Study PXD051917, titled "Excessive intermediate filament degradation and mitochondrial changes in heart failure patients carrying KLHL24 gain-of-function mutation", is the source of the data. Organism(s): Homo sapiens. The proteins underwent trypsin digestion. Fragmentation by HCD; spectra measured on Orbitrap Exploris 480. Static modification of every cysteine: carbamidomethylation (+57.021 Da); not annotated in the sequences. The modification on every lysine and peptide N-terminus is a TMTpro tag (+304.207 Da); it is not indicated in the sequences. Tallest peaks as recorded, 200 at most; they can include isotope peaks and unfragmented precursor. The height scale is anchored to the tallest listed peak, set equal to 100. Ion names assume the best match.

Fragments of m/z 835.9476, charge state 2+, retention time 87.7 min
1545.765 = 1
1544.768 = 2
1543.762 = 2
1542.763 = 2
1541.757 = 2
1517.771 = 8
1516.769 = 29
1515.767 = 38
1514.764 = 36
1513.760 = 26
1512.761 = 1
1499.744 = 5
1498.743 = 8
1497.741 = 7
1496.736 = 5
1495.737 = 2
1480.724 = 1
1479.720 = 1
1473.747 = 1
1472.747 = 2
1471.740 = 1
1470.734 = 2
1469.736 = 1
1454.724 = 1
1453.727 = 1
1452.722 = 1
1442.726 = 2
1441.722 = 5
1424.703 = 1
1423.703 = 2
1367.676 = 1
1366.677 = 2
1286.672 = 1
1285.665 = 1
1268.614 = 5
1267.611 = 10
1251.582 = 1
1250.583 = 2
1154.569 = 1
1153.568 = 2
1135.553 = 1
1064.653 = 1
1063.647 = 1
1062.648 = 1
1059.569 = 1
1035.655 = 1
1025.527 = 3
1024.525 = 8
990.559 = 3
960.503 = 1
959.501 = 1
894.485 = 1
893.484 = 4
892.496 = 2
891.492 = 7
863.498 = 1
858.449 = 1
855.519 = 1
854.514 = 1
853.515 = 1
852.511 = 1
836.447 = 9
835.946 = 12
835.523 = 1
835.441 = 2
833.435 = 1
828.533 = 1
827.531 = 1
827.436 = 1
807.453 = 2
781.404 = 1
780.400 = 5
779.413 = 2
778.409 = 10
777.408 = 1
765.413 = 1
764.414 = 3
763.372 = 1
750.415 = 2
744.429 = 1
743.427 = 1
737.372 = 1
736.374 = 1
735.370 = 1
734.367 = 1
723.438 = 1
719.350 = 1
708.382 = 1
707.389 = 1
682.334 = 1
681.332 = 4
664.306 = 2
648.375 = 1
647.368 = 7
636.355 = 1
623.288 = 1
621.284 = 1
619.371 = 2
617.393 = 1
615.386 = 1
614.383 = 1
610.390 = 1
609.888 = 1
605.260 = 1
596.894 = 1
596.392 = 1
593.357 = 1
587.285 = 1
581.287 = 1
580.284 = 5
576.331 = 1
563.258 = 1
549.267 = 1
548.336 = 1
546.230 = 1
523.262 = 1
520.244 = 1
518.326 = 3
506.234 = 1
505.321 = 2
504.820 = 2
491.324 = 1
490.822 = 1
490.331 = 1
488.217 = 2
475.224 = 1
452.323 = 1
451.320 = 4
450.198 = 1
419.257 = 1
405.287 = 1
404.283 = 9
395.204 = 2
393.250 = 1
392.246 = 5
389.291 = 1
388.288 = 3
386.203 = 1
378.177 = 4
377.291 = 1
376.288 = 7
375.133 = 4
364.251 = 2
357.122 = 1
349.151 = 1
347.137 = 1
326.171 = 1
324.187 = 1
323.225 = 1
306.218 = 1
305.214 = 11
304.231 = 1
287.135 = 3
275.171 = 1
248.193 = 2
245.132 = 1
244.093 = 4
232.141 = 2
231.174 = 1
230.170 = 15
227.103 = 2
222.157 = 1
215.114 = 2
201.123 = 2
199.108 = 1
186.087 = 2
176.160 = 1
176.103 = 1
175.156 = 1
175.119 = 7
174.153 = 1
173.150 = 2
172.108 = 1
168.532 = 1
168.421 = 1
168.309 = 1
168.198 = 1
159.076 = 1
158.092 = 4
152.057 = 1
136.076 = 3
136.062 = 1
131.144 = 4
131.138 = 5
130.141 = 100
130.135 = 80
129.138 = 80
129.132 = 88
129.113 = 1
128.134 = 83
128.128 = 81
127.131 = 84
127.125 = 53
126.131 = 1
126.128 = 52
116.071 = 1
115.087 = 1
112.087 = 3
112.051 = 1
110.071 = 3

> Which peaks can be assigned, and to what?
y(1) (175.119); y(2) (232.141); y(3) (395.204); y(4) (523.262); y(5) (580.284); y(6) (681.332); y(7) (780.400); y(8) (893.484); y(9) (1024.525); y(10) (1153.568); y(11) (1267.611); b(1) (404.283); b(2) (518.326); b(3) (647.368); b(4) (778.409); b(5) (891.492); b(6) (990.559); y(1)-NH3 (158.092); y(2)-NH3 (215.114); y(3)-NH3 (378.177); y(4)-NH3 (506.234); y(5)-NH3 (563.258); y(6)-NH3 (664.306); y(7)-NH3 (763.372); y(10)-H2O (1135.553); y(11)-NH3 (1250.583); a(1) (376.288); a(2) (490.331); a(3) (619.371); a(4) (750.415); a(5) (863.498); parent-NH3++ (827.436); parent++ (835.946); internal TGQ (287.135); internal GQY (349.151); internal NEM-H2O (357.122); internal NEM (375.133); internal VTGQ (386.203); internal TGQY (450.198); internal NEMI (488.217); imm R-NH3 (112.087); imm R (129.113); imm Y (136.076); intact tag (305.214); reporter ion (126.128); reporter ion (126.131); reporter ion (127.125); reporter ion (127.131); reporter ion (128.128); reporter ion (128.134); reporter ion (129.132); reporter ion (129.138); reporter ion (130.135); reporter ion (130.141); reporter ion (131.138); reporter ion (131.144); intact tag 13C (306.218); a(1) 13C (377.291); b(1) 13C (405.287); y(5) 13C (581.287); b(3) 13C (648.375); y(6) 13C (682.334); b(4) 13C (779.413); y(7) 13C (781.404); parent++ 13C (836.447); b(5) 13C (892.496); y(8) 13C (894.485); y(9) 13C (1025.527); y(10) 13C (1154.569); y(11)-NH3 13C (1251.582); y(11) 13C (1268.614)

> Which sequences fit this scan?
VNEMIVTGQYGR, very high, 99%
Likely interfering peptide: SPSKPLPEVTDEYK [z=3] - y(1) (451.320); b(3) (576.331); y(2) (614.383); y(3) (743.427); y(4) (858.449); y(5) (959.501)